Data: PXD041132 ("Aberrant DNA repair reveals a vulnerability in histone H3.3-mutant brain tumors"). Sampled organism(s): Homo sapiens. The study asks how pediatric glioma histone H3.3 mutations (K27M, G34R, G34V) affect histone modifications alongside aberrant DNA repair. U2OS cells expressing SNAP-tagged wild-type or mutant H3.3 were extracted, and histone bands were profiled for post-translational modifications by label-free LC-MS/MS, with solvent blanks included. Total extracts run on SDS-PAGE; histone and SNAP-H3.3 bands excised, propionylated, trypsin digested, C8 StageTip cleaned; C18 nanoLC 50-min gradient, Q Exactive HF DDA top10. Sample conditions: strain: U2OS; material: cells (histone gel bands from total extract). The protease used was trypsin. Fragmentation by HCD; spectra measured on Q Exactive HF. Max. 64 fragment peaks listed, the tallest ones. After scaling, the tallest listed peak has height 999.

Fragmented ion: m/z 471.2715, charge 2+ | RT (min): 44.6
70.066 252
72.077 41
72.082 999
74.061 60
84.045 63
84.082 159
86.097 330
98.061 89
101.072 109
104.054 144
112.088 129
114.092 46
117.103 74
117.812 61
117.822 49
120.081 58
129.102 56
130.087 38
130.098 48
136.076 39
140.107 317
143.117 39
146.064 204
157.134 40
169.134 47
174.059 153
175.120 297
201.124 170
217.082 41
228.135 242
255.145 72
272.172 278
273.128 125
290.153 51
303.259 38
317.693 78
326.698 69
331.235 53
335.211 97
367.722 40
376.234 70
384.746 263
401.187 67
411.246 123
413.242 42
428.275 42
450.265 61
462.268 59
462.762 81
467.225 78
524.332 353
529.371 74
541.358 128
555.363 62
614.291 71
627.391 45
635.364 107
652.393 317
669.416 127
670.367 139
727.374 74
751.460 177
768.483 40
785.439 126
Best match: [Acetyl]-MVQLRPR (0.99)
Precursor error: +0.8 ppm; Matched intensity: 69%; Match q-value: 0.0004
Peak assignments: 72.08 (V immonium) | 524.33 (y4-NH3) | 86.10 (L/I immonium) | 652.39 (y5-NH3) | 175.12 (y1) | 272.17 (y2) | 384.75 (y6(2+)) | 70.07 (P immonium) | 228.14 (internal-VQ) | 146.06 (a1) | 751.46 (y6-NH3) | 174.06 (b1) | 104.05 (M immonium) | 670.37 (b5) | 112.09 (R-NH3 immonium) | 541.36 (y4) | 669.42 (y5) | 273.13 (b2) | 411.25 (y3-NH3) | 101.07 (Q immonium) | 335.21 (y5(2+)) | 462.76 (p-NH3(2+)) | 255.15 (y2-NH3) | 376.23 (y6-NH3(2+)) | 326.70 (y5-NH3(2+)) | 401.19 (b3) | 84.05 (Q-NH3 immonium) | 462.27 (p-H2O(2+)) | 428.28 (y3) | 768.48 (y6)